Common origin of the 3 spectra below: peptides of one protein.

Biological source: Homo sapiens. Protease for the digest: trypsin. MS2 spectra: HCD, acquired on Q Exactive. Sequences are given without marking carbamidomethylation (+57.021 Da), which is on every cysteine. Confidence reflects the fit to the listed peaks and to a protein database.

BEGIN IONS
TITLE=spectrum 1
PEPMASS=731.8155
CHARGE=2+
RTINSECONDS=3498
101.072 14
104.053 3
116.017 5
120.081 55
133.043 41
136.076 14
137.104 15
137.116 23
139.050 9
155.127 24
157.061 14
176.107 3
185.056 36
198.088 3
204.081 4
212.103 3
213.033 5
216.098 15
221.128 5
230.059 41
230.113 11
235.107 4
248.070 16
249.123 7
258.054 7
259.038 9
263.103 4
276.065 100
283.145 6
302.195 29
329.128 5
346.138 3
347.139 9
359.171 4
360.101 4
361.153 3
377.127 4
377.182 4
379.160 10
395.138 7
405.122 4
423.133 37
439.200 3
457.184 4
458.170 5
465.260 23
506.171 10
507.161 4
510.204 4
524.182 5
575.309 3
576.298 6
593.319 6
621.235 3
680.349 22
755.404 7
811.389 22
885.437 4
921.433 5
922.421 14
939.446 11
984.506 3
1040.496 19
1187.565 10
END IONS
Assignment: CDFTQMSQYFK(+8)
Confidence in the match: 0.99
Marked peaks:
101.072: Q immonium
104.053: M immonium
120.081: F immonium
133.043: a1+
136.076: Y immonium
137.116: y1-H2O+
155.127: y1+
198.088: SQ-H2O internal
212.103: TQ-H2O internal
216.098: SQ internal
221.128: FT-CO internal
230.113: TQ internal
235.107: DF-CO internal
248.070: a2+
249.123: FT internal
258.054: b2-H2O+
263.103: DF internal
276.065: b2+
302.195: y2+
329.128: QMS-H2O internal
347.139: QMS internal
359.171: FTQ-H2O internal
361.153: TQM internal
377.182: FTQ internal
379.160: SQY internal
395.138: a3+
405.122: b3-H2O+
423.133: b3+
439.200: QYF internal
465.260: y3+
506.171: b4-H2O+
510.204: MSQY internal
524.182: b4+
575.309: y4-H2O+
593.319: y4+
680.349: y5+
811.389: y6+
921.433: y7-H2O+
922.421: y7-NH3+
939.446: y7+
1040.496: y8+
1187.565: y9+

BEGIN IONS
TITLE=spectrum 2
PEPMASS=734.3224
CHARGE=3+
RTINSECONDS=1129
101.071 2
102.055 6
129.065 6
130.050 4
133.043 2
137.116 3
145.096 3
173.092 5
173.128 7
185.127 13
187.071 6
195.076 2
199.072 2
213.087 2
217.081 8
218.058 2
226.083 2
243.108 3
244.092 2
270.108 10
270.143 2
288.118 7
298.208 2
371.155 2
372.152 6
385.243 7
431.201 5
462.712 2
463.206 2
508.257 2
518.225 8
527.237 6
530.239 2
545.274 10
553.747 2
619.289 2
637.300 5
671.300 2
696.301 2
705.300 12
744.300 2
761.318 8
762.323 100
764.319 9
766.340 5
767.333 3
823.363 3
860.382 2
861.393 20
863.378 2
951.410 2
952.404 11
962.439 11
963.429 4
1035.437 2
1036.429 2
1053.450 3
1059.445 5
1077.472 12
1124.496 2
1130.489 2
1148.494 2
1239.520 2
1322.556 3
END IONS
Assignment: AGNEK(+8)EEGETADTVGCCSLR(+10)
Confidence in the match: 0.99
Marked peaks:
101.071: a2+
102.055: E immonium
129.065: b2+
133.043: C(cam) immonium
145.096: TA-CO internal
173.092: TA internal
185.127: y1+
187.071: EG internal
199.072: DT-H2O internal
217.081: DT internal
218.058: GC internal
226.083: b3-NH3+
243.108: b3+
244.092: NE internal
270.108: GET-H2O internal
288.118: GET internal
298.208: y2+
372.152: b4+
385.243: y3+
431.201: y7++
508.257: b5+
518.225: b10-H2O++
527.237: b10++
530.239: y9-H2O++
545.274: y4+
553.747: b11-H2O++
619.289: b6-H2O+
637.300: b6+
705.300: y5+
762.323: y6+
766.340: b7+
823.363: b8+
861.393: y7+
952.404: b9+
962.439: y8+
1035.437: b10-H2O+
1036.429: b10-NH3+
1053.450: b10+
1059.445: y9-H2O+
1077.472: y9+
1124.496: b11+
1130.489: y10-H2O+
1148.494: y10+
1239.520: b12+
1322.556: b13-H2O+

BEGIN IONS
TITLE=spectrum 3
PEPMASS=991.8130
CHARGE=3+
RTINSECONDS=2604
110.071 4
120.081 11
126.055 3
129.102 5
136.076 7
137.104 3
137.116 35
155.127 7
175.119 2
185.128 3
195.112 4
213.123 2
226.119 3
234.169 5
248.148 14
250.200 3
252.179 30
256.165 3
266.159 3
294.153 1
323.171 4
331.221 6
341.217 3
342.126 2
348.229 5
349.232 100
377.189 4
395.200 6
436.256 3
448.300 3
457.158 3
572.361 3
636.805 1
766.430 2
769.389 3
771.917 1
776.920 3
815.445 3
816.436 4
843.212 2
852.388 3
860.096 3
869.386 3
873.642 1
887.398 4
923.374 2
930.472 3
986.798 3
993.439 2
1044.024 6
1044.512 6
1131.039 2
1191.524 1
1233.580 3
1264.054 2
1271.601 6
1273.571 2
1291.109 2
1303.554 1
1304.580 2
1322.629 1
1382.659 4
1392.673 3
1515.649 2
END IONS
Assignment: EK(+8)ENGFSSPPQIK(+8)DEPEDDGYFVPPK(+8)
Confidence in the match: 0.99
Marked peaks:
120.081: F immonium
136.076: Y immonium
137.116: y1-H2O+
155.127: y1+
175.119: y3++
195.112: PP internal
226.119: PQ internal
234.169: y2-H2O+
248.148: b2-H2O+
250.200: IK(+8) internal
252.179: y2+
266.159: b2+
323.171: PPQ internal
331.221: y3-H2O+
342.126: DEP internal
349.232: y3+
377.189: b3-H2O+
395.200: b3+
436.256: PPQI internal
448.300: y4+
457.158: PEDD internal
572.361: PPQIK(+8) internal
815.445: y7+
869.386: b8-H2O+
887.398: b8+
930.472: y8+
1044.024: y18++
1131.039: y20++
1271.601: y11+
1304.580: b23-NH3++
1322.629: b12+
1515.649: y13+

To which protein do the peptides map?
DNA topoisomerase 1 (TOP1, P11387).

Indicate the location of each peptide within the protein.
EKENGFSSPPQIKDEPEDDGYFVPPK (105-130), CDFTQMSQYFK (300-310), AGNEKEEGETADTVGCCSLR (489-508).

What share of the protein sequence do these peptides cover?
Covered: 57 of 765 residues = 7%.